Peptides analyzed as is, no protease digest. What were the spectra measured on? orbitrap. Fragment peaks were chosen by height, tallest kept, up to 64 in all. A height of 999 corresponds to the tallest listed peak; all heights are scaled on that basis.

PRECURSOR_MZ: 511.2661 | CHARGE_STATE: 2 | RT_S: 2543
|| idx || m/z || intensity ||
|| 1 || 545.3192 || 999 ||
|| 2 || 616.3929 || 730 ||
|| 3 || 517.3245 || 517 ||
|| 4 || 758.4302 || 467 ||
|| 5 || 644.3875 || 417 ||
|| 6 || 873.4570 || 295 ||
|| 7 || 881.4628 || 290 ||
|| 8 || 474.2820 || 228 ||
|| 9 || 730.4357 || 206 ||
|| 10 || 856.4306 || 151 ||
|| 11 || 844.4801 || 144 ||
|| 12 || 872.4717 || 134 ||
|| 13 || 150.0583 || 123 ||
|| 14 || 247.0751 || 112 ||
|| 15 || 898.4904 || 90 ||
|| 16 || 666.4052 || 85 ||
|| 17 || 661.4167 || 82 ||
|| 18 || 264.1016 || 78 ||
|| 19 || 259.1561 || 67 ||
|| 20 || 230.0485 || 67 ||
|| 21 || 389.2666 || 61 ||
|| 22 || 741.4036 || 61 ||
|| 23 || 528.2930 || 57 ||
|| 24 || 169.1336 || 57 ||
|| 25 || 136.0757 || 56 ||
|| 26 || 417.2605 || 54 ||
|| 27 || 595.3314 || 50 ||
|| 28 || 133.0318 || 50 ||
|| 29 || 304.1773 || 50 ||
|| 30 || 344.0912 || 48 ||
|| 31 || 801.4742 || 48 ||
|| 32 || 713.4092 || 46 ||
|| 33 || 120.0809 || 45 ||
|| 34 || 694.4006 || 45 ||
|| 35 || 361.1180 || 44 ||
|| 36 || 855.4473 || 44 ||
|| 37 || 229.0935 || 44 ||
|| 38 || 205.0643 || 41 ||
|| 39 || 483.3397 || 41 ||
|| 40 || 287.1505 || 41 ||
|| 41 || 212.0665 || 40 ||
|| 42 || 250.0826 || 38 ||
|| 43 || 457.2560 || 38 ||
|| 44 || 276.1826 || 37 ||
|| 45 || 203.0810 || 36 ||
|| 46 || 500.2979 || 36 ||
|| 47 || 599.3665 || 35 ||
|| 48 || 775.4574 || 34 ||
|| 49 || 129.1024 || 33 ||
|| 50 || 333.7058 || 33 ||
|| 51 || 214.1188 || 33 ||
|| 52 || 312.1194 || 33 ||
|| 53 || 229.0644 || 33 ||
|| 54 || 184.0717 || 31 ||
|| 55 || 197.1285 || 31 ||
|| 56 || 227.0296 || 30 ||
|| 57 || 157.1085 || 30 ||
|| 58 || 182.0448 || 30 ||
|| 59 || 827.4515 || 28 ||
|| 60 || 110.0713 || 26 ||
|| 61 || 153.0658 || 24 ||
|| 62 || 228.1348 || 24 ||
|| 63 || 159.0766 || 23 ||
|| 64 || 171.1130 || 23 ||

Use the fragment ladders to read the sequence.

The precursor ion at m/z 511.2661 carries charge 2+, so its neutral mass is 1020.518 Da.

Take a proton (1.007) as the start and read the b series from the N-terminus:
b2 304.1773: +303.1700 = possibly F + R
b3 417.2605: +113.0832 = L/I
b4 474.2820: +57.0215 = G
b5 545.3192: +71.0372 = A
b6 644.3875: +99.0683 = V
b7 758.4302: +114.0427 = N
b8 872.4717: +114.0415 = N
MH+ - H2O - last b ion: 131.04 = M

The steps fix [303.1700]LGAVNNM, where a mass stands for residues that they leave open. I and L are not distinguished.

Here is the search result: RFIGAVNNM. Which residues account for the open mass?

RF accounts for the 303.1700 gap (calc. 303.170).
Its calculated mass is 1020.517 Da, and the precursor gives 1020.518.

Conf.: almost certain
Annotation:
545.32 → b(5)
616.39 → a(6)
517.32 → a(5)
758.43 → b(7)
644.39 → b(6)
474.28 → b(4)
730.44 → a(7)
844.48 → a(8)
872.47 → b(8)
150.06 → y(1)
247.08 → y(2)-NH3
264.10 → y(2)
389.27 → a(3)
741.40 → b(7)-NH3
528.29 → b(5)-NH3
417.26 → b(3)
304.18 → b(2)
120.08 → imm(F)
361.12 → y(3)-NH3
855.45 → b(8)-NH3
229.09 → int. NN
287.15 → b(2)-NH3
457.26 → b(4)-NH3
276.18 → a(2)
214.12 → int. VN
228.13 → int. GAV
171.11 → int. IG